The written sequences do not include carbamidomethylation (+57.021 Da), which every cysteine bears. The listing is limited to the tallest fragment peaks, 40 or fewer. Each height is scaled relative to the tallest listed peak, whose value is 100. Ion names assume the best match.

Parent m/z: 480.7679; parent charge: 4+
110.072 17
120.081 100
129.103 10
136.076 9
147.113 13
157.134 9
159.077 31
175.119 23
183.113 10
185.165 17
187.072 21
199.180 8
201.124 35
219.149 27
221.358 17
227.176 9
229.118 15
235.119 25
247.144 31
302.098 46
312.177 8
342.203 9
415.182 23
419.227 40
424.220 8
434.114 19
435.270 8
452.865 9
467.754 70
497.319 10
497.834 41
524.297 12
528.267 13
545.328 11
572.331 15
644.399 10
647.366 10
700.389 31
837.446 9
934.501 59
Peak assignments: y1 at 175.119; y2 at 312.177; y4 at 572.331; y5 at 700.389; y6 at 837.446; y6 2+ at 419.227; y7 at 934.501; y7 2+ at 467.754; y8 2+ at 524.297; y10 2+ at 647.366; b2 at 187.072; b3 at 302.098; b4 at 415.182; b5 at 528.267; a2 at 159.077; internal LL-CO at 199.180; internal DL-CO at 201.124; internal VF-CO at 219.149; internal LL at 227.176; internal DL at 229.118; internal PH at 235.119; internal VF at 247.144; internal DLL at 342.203; Imm-H at 110.072; Imm-F at 120.081
Likeliest peptide: DADLLVFVIPHQFIHR
Estimated probability: 99%
Competing matches: none found
Chemical formula: C91H138N24O22
Theoretical neutral mass: 1919.0418 Da
Cleavages seen: 12 of 15
Taxon: Homo sapiens
Neutral mass: 1919.042 Da
Order taken from the database: D1-A2, F7-V8, F13-I14

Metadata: Derived from Homo sapiens. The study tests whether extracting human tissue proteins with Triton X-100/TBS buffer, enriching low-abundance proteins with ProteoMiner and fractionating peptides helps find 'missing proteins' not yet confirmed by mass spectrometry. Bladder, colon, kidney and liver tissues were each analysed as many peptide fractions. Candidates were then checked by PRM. Sample details: material: bladder tissue; method: LC-MS/MS, Q Exactive HF. For these spectra the fragmentation method was HCD.